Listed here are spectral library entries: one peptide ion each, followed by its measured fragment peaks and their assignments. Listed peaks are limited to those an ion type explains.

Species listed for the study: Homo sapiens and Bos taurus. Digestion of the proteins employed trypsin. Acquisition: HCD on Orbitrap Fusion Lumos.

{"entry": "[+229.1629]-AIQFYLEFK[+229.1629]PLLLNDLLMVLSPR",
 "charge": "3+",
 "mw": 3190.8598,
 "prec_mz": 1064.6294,
 "peaks": [[175.119, 11, "y1"], [230.170, 100, "whole tag"], [255.145, 20, "y2-NH3"], [272.172, 10, "y2"], [273.212, 15, "a1"], [301.207, 40, "b1"], [343.162, 8, "int LND"], [359.205, 8, "y3"], [386.297, 8, "a2"], [414.292, 27, "b2"], [542.350, 41, "b3"], [689.418, 30, "b4"], [799.972, 23, "b9++"], [800.475, 36, "b9++ isotope"], [852.482, 22, "b5"], [853.485, 22, "b5 isotope"], [928.565, 29, "y8"], [965.568, 13, "b6"], [966.570, 14, "b6 isotope"], [1094.612, 21, "b7"], [1241.676, 8, "b8"], [1270.730, 10, "y11"], [1593.942, 31, "y14"], [1594.940, 58, "y14 isotope"], [1595.946, 71, "y14 2nd isotope"]]}
Match confidence: firm, 99%